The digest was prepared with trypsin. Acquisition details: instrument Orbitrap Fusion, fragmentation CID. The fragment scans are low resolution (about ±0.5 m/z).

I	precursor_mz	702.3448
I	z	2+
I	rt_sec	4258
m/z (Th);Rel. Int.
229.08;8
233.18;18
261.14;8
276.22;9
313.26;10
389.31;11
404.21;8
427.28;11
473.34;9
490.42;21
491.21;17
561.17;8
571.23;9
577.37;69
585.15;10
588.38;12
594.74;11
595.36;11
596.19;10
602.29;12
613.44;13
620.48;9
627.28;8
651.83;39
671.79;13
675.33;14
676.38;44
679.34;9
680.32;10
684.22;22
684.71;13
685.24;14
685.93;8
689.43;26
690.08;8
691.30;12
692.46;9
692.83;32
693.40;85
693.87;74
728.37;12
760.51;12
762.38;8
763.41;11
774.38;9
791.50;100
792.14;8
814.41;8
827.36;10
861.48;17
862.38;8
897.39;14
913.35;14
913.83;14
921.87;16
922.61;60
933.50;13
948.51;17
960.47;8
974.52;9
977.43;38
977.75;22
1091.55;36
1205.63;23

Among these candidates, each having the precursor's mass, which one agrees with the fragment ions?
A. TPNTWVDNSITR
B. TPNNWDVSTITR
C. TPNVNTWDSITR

B (TPNNWDVSTITR). Compare the matched b and y ions: 7 for A, 15 for B and 7 for C.

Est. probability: 99%
Annotation:
  276.22 y2
  389.31 y3
  490.42 y4
  577.37 y5
  676.38 y6
  791.50 y7
  977.43 y8
  1091.55 y9
  1205.63 y10
  651.83 y11++
  313.26 b3
  427.28 b4
  613.44 b5
  728.37 b6
  827.36 b7
  473.34 y4-NH3
  960.47 y8-NH3
  595.36 b5-H2O
  897.39 b8-NH3
  693.40 precursor-H2O++